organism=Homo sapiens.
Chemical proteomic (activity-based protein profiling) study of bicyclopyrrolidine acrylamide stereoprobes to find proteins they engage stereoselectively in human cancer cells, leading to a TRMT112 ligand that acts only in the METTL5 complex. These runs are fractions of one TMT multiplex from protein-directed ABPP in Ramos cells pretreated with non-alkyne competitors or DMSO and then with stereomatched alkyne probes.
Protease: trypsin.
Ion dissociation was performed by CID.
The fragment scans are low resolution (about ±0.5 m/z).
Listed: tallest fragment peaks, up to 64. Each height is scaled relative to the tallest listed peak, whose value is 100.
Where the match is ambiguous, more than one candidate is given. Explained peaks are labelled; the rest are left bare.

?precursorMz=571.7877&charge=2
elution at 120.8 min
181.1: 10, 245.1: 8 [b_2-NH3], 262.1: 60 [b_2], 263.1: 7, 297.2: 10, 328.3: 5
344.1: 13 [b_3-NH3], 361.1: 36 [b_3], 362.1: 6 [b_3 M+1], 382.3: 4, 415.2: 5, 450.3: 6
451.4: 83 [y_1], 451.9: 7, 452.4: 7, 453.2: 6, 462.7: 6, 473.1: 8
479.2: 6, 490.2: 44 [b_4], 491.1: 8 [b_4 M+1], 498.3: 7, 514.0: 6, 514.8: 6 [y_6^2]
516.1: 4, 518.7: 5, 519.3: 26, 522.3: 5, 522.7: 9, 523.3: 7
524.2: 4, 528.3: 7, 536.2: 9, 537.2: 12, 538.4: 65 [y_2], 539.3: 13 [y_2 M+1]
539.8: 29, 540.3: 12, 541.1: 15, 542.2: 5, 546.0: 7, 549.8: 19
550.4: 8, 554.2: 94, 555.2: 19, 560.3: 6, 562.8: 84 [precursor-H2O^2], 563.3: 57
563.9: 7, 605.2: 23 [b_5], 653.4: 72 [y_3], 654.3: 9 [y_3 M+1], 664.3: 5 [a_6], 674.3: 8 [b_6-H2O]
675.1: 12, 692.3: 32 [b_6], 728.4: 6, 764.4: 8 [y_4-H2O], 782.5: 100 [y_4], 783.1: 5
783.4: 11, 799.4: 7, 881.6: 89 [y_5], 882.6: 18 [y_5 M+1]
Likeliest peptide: NM(ox)VEDSK(tmtpro) [0.99]
Elemental formula: C40[13C]7H80N10[15N]2O18S
Monoisotopic mass: 1141.5610 Da
Precursor mass error: -0.1 ppm
Explained intensity: 61%
Backbone bonds with an ion: 6 of 6
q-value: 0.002
Protein: Structural maintenance of chromosomes protein 2 (SMC2, O95347)
Protein positions: 337-343
Species: Homo sapiens
Measured neutral mass: 1141.561 Da
Order not shown by the fragments: none